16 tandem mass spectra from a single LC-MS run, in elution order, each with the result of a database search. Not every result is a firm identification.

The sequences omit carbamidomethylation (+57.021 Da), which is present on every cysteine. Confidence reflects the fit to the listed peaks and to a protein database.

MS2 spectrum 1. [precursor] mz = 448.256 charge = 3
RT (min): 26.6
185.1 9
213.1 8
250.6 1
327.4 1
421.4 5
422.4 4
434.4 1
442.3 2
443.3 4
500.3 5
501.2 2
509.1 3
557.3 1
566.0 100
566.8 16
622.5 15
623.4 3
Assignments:
mz,ion
500.3,y4
443.3,y8++
509.1,y9++
566.0,y10++
622.5,y11++
213.1,b2
185.1,a2
501.2,y4 M+1
Peptide call: VLNMGSIKPIDR - 90%
Formula: C58H103N17O17S; Cleavages seen: 5 of 11; Residues whose order the peaks leave open: G5-K8, P9-R12

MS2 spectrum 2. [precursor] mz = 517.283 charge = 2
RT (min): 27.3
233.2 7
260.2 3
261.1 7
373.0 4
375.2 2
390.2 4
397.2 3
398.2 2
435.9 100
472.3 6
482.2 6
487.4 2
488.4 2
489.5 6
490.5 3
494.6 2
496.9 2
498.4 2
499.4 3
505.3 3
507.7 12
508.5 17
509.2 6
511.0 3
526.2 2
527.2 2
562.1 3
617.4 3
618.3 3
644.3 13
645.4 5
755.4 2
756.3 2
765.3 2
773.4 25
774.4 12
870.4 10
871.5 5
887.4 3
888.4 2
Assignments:
mz,ion
260.2,y2
472.3,y4
644.3,y6
773.4,y7
870.4,y8
435.9,y8++
261.1,b2
390.2,b3
562.1,b5
774.4,b7
887.4,b8
755.4,y7-H2O
233.2,a2
508.5,precursor-H2O++
645.4,y6 M+1
871.5,y8 M+1
Peptide call: YPEGDVLLK - 99%
Formula: C48H76N10O15; Cleavages seen: 6 of 8; Residues whose order the peaks leave open: G4-D5, V6-L7

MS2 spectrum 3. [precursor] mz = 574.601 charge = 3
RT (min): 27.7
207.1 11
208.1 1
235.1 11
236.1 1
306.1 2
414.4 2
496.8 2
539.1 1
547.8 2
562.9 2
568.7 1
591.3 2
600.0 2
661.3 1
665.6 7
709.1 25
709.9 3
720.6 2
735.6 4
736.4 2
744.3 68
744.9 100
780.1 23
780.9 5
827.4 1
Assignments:
mz,ion
600.0,y9++
665.6,y10++
709.1,y11++
744.3,y12++
235.1,b2
735.6,y12-H2O++
207.1,a2
Peptide call: YAASMQQDFEEFKK - 90%
Formula: C77H112N18O25S; Cleavages seen: 4 of 13; Taxon: Eubacterium limosum; Residues whose order the peaks leave open: Y1-A2, Q6-K14

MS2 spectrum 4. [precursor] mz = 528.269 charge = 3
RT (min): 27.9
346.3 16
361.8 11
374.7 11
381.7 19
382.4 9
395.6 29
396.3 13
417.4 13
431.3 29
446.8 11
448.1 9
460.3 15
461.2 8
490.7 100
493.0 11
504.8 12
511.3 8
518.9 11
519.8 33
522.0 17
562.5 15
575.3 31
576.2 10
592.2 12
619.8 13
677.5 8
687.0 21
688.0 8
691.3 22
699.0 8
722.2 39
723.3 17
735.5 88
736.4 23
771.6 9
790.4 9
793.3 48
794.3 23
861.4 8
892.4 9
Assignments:
mz,ion
460.3,y4
575.3,y5
722.2,y6
361.8,y6++
793.3,y7
892.4,y8
446.8,y8++
687.0,y12++
735.5,y13++
490.7,y13+++
592.2,b5
691.3,b6
346.3,b6++
790.4,b7
395.6,b7++
861.4,b8
431.3,b8++
504.8,b9++
562.5,b10++
619.8,b11++
576.2,y5 M+1
723.3,y6 M+1
794.3,y7 M+1
Peptide call: LPEDHVVAFDDAVR - 99%
Formula: C70H107N19O23; Cleavages seen: 9 of 13; Taxon: Eubacterium limosum; Residues whose order the peaks leave open: E3-H5, A12-R14

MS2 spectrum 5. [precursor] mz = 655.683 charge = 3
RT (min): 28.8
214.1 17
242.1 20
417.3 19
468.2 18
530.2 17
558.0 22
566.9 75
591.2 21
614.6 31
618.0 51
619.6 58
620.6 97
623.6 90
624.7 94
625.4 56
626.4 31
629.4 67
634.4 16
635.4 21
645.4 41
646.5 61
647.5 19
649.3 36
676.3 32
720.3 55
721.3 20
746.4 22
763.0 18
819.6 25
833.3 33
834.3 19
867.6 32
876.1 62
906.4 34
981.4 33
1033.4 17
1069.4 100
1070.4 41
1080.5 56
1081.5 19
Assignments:
mz,ion
649.3,y5
720.3,y6
833.3,y7
417.3,y7++
530.2,y9++
763.0,y13++
819.6,y14++
876.1,y15++
906.4,b8
566.9,b10++
623.6,b11++
558.0,b10-H2O++
721.3,y6 M+1
834.3,y7 M+1
Peptide call: TIILITHNPELADETER - 90%
Formula: C85H141N23O30; Cleavages seen: 7 of 16; Residues whose order the peaks leave open: T1-I2, I5-N8, P9-E10, D13-R17

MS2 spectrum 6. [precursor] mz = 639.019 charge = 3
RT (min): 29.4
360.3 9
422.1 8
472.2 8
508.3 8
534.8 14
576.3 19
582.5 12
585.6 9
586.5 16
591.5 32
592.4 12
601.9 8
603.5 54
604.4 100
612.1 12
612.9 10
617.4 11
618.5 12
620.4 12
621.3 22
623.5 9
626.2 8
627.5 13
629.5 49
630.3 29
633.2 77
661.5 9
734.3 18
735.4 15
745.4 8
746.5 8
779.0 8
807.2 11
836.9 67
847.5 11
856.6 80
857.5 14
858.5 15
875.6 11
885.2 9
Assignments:
mz,ion
360.3,y4
576.3,y6
734.3,y8
847.5,y9
745.4,b7
534.8,b10++
591.5,b11++
807.2,b16++
856.6,b17++
582.5,b11-H2O++
661.5,b13-H2O++
885.2,b18++ or y18-H2O++
Peptide call: KVSESDVPILLTGESGVGK - 99%
Formula: C83H143N21O30; Cleavages seen: 7 of 18; Residues whose order the peaks leave open: K1-V7, P8-L10, T12-G13, E14-S15, G18-K19

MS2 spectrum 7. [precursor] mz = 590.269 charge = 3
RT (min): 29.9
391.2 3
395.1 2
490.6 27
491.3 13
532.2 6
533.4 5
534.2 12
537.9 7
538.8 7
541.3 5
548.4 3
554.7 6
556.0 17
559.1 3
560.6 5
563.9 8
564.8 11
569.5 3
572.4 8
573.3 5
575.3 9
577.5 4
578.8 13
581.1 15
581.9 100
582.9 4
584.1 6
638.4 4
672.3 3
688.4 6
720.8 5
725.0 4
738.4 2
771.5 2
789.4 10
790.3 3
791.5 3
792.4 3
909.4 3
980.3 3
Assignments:
mz,ion
490.6,y8++
541.3,y9++
792.4,y13++
575.3,b5
688.4,b6
789.4,b7
572.4,y5-NH3
771.5,b7-H2O
581.9,b10-H2O++
790.3,b7 M+1
Peptide call: NAMEELTPMYQEANK - 90%
Formula: C74H117N19O27S2; Cleavages seen: 4 of 14; Residues whose order the peaks leave open: N1-A2, M3-E5, P8-K15

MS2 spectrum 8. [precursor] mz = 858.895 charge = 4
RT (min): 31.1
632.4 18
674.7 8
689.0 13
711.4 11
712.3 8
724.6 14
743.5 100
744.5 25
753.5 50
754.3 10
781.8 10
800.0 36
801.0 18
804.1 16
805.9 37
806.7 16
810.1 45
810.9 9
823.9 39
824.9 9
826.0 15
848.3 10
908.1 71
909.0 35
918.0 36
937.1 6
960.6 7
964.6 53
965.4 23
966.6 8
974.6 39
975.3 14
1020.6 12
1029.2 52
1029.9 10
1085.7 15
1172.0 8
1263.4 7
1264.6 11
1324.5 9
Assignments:
mz,ion
743.5,y12++
800.0,y13++
908.1,y15++
964.6,y16++
1029.2,y17++
1085.7,y18++
1263.4,b11
632.4,b11++
689.0,b12++
753.5,b13++
810.1,b14++
918.0,b16++
974.6,b17++
960.6,b25+++
848.3,y14-H2O++
Peptide call: AEIYKDDLGEEIEITDIPDDM[Oxidation]KEEAESYR - 90%
Formula: C146H226N34O59S; Cleavages seen: 7 of 28; Residues whose order the peaks leave open: A1-E11, T15-D16, P18-A25, E26-R29

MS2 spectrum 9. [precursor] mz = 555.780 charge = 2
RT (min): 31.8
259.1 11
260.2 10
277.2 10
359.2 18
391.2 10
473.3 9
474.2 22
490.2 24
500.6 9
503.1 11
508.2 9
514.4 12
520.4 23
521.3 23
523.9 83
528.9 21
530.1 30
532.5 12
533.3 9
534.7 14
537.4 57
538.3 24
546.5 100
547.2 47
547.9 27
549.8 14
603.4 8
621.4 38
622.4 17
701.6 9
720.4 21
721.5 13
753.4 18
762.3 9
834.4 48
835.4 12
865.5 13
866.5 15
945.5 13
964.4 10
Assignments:
mz,ion
260.2,y2
359.2,y3
474.2,y4
621.4,y5
720.4,y6
834.4,y7
277.2,b2
391.2,b3
490.2,b4
964.4,b8
945.5,y8-H2O
259.1,b2-H2O
546.5,precursor-H2O++
622.4,y5 M+1
721.5,y6 M+1
835.4,y7 M+1
Peptide call: M[Oxidation]ENVFDVLK - 99%
Formula: C49H79N11O16S; Cleavages seen: 7 of 8; Taxon: Eubacterium limosum; Residues whose order the peaks leave open: M1-E2

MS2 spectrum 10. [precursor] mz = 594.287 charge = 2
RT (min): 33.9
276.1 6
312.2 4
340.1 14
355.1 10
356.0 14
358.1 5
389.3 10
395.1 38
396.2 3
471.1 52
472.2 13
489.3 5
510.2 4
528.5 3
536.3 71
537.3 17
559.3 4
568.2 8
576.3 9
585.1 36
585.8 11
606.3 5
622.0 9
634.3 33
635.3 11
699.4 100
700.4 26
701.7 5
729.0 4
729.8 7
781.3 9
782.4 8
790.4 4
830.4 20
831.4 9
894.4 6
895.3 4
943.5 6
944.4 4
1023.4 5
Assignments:
mz,ion
276.1,y2
389.3,y3
536.3,y4
699.4,y5
830.4,y6
943.5,y7
358.1,b3
489.3,b4
340.1,b3-H2O
471.1,b4-H2O
634.3,b5-H2O
781.3,b6-H2O
894.4,b7-H2O
1023.4,b8-H2O
585.1,precursor-H2O++
472.2,b4-H2O M+1
537.3,y4 M+1
635.3,b5-H2O M+1
700.4,y5 M+1
831.4,y6 M+1
895.3,b7-H2O M+1
944.4,y7 M+1
Peptide call: EDLMYFIEK - 99%
Formula: C55H82N10O17S; Cleavages seen: 6 of 8; Residues whose order the peaks leave open: E1-D2, E8-K9

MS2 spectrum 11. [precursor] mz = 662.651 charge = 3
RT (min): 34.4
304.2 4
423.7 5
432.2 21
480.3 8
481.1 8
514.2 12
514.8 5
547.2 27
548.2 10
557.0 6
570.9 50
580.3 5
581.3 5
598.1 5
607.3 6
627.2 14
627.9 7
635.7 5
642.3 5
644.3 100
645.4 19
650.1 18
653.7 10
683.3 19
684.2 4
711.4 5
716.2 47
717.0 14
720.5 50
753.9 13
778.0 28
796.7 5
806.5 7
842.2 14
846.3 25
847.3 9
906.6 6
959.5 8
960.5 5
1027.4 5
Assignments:
mz,ion
304.2,y2
432.2,y4
547.2,y5
846.3,y7
423.7,y7++
959.5,y8
480.3,y8++
1027.4,b9
514.2,b9++
570.9,b10++
720.5,b12++
778.0,b13++
806.5,b14++
842.2,b15++
906.6,b16++
642.3,y6-H2O
711.4,b12-H2O++
548.2,y5 M+1
847.3,y7 M+1
960.5,y8 M+1
Peptide call: AHDEGFEQILWLDGAER - 90%
Formula: C88H128N24O29; Cleavages seen: 7 of 16; Residues whose order the peaks leave open: A1-I9, W11-L12

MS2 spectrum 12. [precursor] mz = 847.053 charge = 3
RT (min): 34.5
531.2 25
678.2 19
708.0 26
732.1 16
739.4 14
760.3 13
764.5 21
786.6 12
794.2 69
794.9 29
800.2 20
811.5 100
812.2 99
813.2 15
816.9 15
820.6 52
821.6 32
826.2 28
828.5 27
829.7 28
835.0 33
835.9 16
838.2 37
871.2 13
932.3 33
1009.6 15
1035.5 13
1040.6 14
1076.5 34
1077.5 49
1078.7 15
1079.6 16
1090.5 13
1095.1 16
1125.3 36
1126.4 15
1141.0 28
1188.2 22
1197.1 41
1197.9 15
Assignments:
mz,ion
531.2,y5
678.2,y6
708.0,y13++
764.5,y14++
800.2,y15++
835.0,y16++
1009.6,y19++
1125.3,b11
1040.6,b20++
1197.1,b23++
760.3,y7-NH3
1188.2,b23-H2O++ or y23++
1126.4,b11 M+1
Peptide call: YSEAANSFAALGYDGMNVM[Oxidation]AEAIK - 75%; or YSEAANSFAALGYDGM[Oxidation]NVMAEAIK - 10%

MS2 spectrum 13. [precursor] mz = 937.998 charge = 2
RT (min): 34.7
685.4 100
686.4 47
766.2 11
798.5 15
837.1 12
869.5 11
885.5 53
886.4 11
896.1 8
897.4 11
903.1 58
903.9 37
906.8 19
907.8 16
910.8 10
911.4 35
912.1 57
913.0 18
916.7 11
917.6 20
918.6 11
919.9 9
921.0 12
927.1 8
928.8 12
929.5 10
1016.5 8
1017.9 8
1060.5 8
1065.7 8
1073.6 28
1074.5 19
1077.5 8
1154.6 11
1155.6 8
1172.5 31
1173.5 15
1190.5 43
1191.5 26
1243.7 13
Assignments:
mz,ion
685.4,y6
798.5,y7
869.5,y8
1016.5,y9
1073.6,y10
1243.7,y12
1077.5,b12
1190.5,b13
686.4,y6 M+1
1074.5,y10 M+1
1191.5,b13 M+1
Peptide call: STGTGVEGLGFAIPINDVK - 90%
Formula: C83H135N21O28; Cleavages seen: 6 of 18; Residues whose order the peaks leave open: S1-E7, G8-L9, P14-K19

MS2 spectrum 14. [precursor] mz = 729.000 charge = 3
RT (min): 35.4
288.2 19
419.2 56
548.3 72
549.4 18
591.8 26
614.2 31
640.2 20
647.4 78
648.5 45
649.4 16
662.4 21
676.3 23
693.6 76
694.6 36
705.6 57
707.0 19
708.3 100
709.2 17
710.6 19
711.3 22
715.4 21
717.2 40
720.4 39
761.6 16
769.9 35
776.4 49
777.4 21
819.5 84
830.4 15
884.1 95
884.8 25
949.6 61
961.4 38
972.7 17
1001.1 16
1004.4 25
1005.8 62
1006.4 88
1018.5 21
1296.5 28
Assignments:
mz,ion
288.2,y2
419.2,y3
548.3,y4
647.4,y5
776.4,y6
1004.4,y8
614.2,b5
715.4,b6
830.4,b7
961.4,b8
1018.5,b9
1296.5,b11
705.6,b12++
769.9,b13++
819.5,b14++
884.1,b15++
949.6,b16++
1006.4,b17++
640.2,b11-H2O++ or b11-NH3++
549.4,y4 M+1
777.4,y6 M+1
Peptide call: QNLEETDMGYDLEVEMIR - 99%
Formula: C91H145N23O35S2; Cleavages seen: 13 of 17; Taxon: Eubacterium limosum; Residues whose order the peaks leave open: Q1-E5

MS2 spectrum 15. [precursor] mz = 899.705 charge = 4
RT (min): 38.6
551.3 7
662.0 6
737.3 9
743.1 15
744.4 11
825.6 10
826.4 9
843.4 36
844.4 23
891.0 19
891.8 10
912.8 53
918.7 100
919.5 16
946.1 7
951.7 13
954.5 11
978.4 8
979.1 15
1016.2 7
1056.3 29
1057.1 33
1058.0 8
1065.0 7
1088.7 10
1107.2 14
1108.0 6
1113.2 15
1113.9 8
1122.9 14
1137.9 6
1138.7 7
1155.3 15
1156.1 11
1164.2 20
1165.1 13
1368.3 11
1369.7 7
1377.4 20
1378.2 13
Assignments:
mz,ion
551.3,y5
737.3,y7
662.0,y12++
978.4,y17++
1107.2,y20++
1164.2,y21++
1377.4,y25++
918.7,y25+++
744.4,b8
843.4,b9
1137.9,b22++
1368.3,y25-H2O++
825.6,b9-H2O
1138.7,b12-H2O
1056.3,y19++ or y30-H2O+++
844.4,b9 M+1
Peptide call: IQGIGAGFVPDTLNTGVYDEIIKVDNEDAFATGR - 90%
Formula: C159H247N41O54; Cleavages seen: 8 of 33; Residues whose order the peaks leave open: I1-F8, P10-L13, T15-V17, Y18-I22, K23-E27, D28-A29, F30-R34

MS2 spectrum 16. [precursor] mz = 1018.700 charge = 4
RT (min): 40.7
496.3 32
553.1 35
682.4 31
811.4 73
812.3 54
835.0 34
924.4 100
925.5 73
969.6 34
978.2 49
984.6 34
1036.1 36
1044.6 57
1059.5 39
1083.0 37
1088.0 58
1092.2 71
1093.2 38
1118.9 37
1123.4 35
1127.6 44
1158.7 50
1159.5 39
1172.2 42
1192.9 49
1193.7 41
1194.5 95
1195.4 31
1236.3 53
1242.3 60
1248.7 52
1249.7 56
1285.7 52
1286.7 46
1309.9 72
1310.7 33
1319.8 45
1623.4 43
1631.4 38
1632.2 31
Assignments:
mz,ion
496.3,y4
553.1,y5
682.4,y6
811.4,y7
924.4,y8
1158.7,y20++
978.2,b20++
1092.2,b22++
1127.6,b23++
1248.7,b25++
1631.4,b31++
969.6,b20-H2O++
1083.0,b22-H2O++
1319.8,b26-H2O++
1123.4,b11 or y19++
1194.5,b12 or y21++
925.5,y8 M+1
Peptide call: ACEASNASTCAAGTTTMAAQNLAELCYDTLIEEGFMAK - 90%
Formula: C167H267N45O63S5; Cleavages seen: 10 of 37; Residues whose order the peaks leave open: A1-A18, A19-Q20, N21-L22, E24-L25, C26-L30, F35-K38

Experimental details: Taxonomy: Eubacterium limosum. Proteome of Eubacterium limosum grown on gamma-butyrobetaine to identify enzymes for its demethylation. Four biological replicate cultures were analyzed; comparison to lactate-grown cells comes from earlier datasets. Cells lysed (RIPA, urea/thiourea), TCA precipitated, reduced, alkylated, trypsin digested; online 2D LC (high-pH C18 in 8 fractions, then low-pH C18) on Orbitrap Fusion, data-dependent MS/MS. The sample: strain: ATCC 8486; genome: CP019962.1; material: cells; treatment: gamma-butyrobetaine as growth substrate; dose: 50 mM; medium: defined anaerobic low salt medium. Proteins were cut into peptides with trypsin. Acquired on Orbitrap Fusion. The fragment scans are low resolution (about ±0.5 m/z).